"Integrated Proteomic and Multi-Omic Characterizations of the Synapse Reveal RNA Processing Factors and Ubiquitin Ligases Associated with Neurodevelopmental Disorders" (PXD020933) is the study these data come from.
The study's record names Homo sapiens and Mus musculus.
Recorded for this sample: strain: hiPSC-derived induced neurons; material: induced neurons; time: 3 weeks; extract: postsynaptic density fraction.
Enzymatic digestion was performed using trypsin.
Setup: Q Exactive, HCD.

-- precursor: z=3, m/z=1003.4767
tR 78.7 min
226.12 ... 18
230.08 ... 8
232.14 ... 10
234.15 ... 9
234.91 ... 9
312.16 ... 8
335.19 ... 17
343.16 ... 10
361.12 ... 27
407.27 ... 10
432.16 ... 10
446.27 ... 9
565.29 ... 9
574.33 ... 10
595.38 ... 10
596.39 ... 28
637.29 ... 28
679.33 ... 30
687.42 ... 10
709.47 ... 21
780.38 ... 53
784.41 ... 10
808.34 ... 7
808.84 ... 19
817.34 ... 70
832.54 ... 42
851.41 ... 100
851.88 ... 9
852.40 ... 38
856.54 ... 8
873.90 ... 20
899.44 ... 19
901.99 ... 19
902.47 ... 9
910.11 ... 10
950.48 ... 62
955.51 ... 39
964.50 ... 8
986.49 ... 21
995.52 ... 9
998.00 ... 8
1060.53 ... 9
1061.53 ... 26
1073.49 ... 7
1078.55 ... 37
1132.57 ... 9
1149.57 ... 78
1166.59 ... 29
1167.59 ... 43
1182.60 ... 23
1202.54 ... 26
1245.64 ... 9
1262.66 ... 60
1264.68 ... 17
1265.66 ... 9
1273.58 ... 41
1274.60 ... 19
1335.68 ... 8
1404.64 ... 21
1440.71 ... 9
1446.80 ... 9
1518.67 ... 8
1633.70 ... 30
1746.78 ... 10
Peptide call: ILGRNDDDSSEAMNDILAQVATNTETSK
Confidence: 99%
Other possibilities: nothing close
Modifications: none
Formula: C121H202N36O51S
Theoretical neutral mass: 3007.4040 Da
Precursor error: +1.4 ppm
Share of listed intensity explained: 62%
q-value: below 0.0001
Measured neutral mass: 3007.408 Da
Order not fixed by the main ion series: I1-D7, T24-E25, S27-K28
Annotation: 851.41 is y8, 1149.57 is y11, 817.34 is b15 2+, 950.48 is y9, 1262.66 is y12, 780.38 is y7, 1273.58 is b12, 1078.55 is y10, 679.33 is y6, 1633.70 is b15, 637.29 is b12 2+, 361.12 is int MND, 1061.53 is y10-NH3, 1202.54 is b11, 1404.64 is b13, 873.90 is b16 2+, 808.84 is b15-NH3 2+, 899.44 is b8, 335.19 is y3, 432.16 is int AMND, 1746.78 is b16, 784.41 is b7, 1245.64 is y12-NH3, 1132.57 is y11-NH3, 565.29 is y5, 234.15 is y2, 1060.53 is y10-H2O, 1518.67 is b14, 230.08 is int ND, 1073.49 is b10, 808.34 is b15-H2O 2+